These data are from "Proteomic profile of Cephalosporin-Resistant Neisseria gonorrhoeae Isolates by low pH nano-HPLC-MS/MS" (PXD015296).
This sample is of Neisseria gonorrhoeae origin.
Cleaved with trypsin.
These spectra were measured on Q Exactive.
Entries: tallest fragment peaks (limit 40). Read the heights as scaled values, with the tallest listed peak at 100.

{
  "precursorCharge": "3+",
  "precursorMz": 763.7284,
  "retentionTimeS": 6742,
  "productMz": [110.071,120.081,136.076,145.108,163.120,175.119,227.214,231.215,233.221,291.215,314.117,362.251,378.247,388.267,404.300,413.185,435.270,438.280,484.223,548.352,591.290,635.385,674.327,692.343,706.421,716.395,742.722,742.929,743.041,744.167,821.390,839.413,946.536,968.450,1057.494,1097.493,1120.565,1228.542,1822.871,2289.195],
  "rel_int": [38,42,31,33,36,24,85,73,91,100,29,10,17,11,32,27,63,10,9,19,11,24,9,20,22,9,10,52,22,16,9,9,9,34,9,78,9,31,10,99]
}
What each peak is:
y1 +K[iTRAQ4plex]	291.215
y2 +S	378.247
y3 +G	435.270
y4 +L	548.352
y5 +S	635.385
y6 +A	706.421
b4	591.290
b5 +T	692.343
b6 +F	839.413
b7 +E	968.450
b8 +E	1097.493
b9 +M	1228.542
b5-H2O	674.327
b6-H2O	821.390
imm. F	120.081
tag ion	145.108
Peptide: [iTRAQ4plex]-MDTVTFEEMIELASLGSK[iTRAQ4plex]
ID confidence: 0.99
Calculated monoisotopic mass: 2288.1524 Da
Precursor mass error: +4.8 ppm
Matched intensity: 41%